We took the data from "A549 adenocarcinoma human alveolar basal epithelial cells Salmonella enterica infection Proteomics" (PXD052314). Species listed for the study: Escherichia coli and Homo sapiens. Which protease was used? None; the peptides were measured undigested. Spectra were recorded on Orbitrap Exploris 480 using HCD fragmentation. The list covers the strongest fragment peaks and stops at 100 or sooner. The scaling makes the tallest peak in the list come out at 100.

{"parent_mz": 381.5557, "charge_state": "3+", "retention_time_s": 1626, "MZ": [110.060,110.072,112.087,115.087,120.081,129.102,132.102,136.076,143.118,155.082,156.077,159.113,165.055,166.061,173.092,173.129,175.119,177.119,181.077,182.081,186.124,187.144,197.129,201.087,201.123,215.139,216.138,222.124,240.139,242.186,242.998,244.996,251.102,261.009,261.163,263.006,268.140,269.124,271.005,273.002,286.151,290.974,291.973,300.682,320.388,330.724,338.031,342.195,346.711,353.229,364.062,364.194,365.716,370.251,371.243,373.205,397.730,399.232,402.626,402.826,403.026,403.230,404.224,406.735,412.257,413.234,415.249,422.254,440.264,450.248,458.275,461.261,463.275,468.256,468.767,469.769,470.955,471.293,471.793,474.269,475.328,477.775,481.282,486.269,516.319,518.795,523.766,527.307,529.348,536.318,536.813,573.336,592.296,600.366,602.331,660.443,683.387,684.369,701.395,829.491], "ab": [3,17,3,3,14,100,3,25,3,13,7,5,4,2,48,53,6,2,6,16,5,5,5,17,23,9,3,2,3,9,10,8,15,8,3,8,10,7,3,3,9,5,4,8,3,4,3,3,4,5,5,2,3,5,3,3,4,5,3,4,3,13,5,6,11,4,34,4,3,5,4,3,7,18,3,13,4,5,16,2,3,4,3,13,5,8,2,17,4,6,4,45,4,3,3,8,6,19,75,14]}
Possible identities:
1. AEIKQGIREV	99%
PTMs: none; Formula: C49H87N15O16; Calculated monoisotopic mass: 1141.6455 Da; Error: -0.2 ppm; Explained intensity: 33%; Source protein: Syntenin-1 (SDCBP, O00560); Species: Homo sapiens; Precursor neutral mass: 1141.645 Da; Order taken from the database: A1-E2, R8-V10
Marked peaks: 112.087 imm(R-NH3) | 173.092 a2 | 201.087 b2 | 342.195 y6-H2O++ | 403.230 y3 | 406.735 y7-NH3++ | 415.249 y7++ | 463.275 y8-NH3++ | 471.793 y8++ | 516.319 y4 | 527.307 y9-H2O++ | 573.336 y5 | 683.387 y6-H2O | 684.369 y6-NH3 | 701.395 y6 | 829.491 y7
Likely also present: ERLSVDYGKKSKL (4+), giving 132.102 y1 | 286.151 b2 | 399.232 b3 | 475.328 y4 | 486.269 b4 | 660.443 y6